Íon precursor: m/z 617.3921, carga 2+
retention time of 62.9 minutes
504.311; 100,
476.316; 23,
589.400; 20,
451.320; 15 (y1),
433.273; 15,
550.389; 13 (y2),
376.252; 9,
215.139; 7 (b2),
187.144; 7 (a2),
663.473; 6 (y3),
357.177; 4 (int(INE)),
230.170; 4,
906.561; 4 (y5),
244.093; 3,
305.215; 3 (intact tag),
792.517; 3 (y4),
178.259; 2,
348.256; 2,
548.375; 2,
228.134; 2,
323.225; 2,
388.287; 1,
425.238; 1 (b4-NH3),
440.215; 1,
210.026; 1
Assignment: TLINELVK[TMTpro] - 99%
Calculated monoisotopic mass: 1232.7665 Da | Error: +2.6 ppm | Bond coverage: 6 of 7 | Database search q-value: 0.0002 | Source protein: Cytoplasmic dynein 1 heavy chain 1 (Dync1h1, Q9JHU4) | Residues: 4448-4455 | Neutral mass: 1232.770 Da

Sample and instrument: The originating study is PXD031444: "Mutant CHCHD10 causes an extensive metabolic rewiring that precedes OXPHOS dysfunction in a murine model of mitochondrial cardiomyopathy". The sample analysed here came from Mus musculus. Sample details: material: heart. Digestion protease: trypsin. Fragmentation was carried out by HCD, with Orbitrap Fusion Lumos as the instrument.